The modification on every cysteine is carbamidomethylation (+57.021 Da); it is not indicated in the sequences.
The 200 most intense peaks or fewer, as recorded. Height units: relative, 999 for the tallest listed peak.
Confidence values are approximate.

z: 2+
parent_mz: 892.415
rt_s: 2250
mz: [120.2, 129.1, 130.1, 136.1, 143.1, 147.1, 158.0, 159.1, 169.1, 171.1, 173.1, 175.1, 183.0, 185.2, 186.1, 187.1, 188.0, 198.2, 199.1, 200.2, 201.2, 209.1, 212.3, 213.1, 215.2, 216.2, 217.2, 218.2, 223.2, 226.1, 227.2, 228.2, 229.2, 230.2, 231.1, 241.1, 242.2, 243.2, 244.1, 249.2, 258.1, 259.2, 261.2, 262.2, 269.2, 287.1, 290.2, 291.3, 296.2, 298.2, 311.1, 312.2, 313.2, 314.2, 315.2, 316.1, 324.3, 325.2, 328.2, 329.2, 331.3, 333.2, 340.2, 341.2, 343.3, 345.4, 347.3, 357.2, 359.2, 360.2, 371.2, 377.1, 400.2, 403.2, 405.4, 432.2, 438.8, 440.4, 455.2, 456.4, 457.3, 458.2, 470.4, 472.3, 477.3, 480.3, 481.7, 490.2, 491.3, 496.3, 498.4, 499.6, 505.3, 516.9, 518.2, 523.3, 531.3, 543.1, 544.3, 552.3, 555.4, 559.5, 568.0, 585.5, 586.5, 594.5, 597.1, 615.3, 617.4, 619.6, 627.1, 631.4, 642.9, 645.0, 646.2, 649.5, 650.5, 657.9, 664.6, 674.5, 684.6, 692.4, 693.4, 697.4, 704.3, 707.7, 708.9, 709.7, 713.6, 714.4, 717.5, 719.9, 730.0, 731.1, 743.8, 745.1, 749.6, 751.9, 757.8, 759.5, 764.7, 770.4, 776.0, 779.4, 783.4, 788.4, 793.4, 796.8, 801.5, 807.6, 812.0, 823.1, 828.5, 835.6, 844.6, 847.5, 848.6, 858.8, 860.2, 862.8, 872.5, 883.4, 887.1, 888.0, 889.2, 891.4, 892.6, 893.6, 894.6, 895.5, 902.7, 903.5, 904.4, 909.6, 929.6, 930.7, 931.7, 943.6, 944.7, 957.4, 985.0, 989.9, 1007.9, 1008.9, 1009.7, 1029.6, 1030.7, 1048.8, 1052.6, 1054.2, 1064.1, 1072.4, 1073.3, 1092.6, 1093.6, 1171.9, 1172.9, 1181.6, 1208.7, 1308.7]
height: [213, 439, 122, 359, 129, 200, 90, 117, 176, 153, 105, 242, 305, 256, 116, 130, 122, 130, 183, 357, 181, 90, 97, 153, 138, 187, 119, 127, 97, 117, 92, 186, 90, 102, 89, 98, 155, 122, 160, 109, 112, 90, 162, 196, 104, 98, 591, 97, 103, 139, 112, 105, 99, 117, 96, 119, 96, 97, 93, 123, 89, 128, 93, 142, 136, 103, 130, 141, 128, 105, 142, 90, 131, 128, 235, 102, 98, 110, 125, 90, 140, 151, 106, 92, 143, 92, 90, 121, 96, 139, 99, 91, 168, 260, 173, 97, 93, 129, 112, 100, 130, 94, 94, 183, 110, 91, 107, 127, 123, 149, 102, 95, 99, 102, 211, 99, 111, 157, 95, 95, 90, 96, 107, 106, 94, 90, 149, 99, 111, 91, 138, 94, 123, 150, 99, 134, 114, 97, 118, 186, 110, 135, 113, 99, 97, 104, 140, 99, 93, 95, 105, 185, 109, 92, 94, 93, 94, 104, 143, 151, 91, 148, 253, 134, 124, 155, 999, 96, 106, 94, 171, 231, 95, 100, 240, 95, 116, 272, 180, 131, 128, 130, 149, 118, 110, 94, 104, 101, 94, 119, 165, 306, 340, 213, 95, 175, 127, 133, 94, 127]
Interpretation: unidentified

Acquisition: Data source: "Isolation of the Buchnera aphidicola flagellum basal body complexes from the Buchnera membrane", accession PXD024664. Sample source (organism): Buchnera aphidicola str. APS (Acyrthosiphon pisum). The sample: strain: APS (symbiont of Acyrthosiphon pisum); material: Buchnera cells isolated from pea aphids; host: Acyrthosiphon pisum line LSR1, 4th instar. The digestion used trypsin. Spectra from Orbitrap Fusion. Expect fragment mass errors of up to 0.5 m/z.